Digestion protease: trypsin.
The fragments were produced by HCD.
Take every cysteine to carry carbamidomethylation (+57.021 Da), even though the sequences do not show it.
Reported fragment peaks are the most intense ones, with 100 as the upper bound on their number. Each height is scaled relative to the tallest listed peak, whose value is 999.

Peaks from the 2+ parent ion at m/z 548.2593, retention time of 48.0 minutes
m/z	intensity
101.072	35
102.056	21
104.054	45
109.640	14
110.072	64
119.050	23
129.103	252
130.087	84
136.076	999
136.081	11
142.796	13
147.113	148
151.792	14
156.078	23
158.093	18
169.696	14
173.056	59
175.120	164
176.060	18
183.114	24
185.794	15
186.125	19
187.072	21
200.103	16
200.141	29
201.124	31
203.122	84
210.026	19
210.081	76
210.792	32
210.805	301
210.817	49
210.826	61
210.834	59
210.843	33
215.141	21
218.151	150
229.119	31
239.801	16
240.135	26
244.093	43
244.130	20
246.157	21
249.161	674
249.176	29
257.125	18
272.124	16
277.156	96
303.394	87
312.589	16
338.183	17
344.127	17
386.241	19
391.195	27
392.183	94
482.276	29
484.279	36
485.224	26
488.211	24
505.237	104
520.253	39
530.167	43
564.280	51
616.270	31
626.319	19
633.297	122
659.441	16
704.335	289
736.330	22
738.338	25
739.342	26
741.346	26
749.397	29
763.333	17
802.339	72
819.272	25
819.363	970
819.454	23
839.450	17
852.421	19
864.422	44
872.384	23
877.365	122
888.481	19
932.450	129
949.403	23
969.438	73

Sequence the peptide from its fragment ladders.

With a charge of 2+, the precursor at m/z 548.2593 amounts to 1094.504 Da as a neutral molecule.

y series, C-terminal residue first, counted from water plus a proton (19.018):
y1 175.120: +156.102 = R
y3 391.195: +216.075 = a gap that may be D + T, or E + S (this step gives no order)
y4 505.237: +114.042 = N
y5 633.297: +128.060 = Q
y6 704.335: +71.038 = A
y7 819.363: +115.028 = D
y8 932.450: +113.087 = L/I
The gap from the last y ion to the whole peptide (MH+) is 163.06, which corresponds to Y

b ions: N-terminus first, starting mass one proton (1.007):
b2 277.156: +276.149 = a gap that may be L/I + Y (this step gives no order)
b3 392.183: +115.027 = D

Putting the steps together: YLDAQN[gap 216.075]R. This is not a full sequence. I and L are not distinguished.

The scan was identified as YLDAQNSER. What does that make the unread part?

216.075: SE, 216.075 by calculation
Calculated mass 1094.499 Da; observed 1094.504 Da.

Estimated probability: 0.99
Peak assignments: 101.072 immonium Q, 102.056 immonium E, 136.076 immonium Y, 158.093 y1-NH3, 175.120 y1, 187.072 DA internal, 200.103 AQ internal, 201.124 LD-CO internal, 229.119 LD internal, 249.161 a2, 277.156 b2, 391.195 y3, 392.183 b3, 488.211 y4-NH3, 505.237 y4, 616.270 y5-NH3, 633.297 y5, 704.335 y6, 802.339 y7-NH3, 819.363 y7, 932.450 y8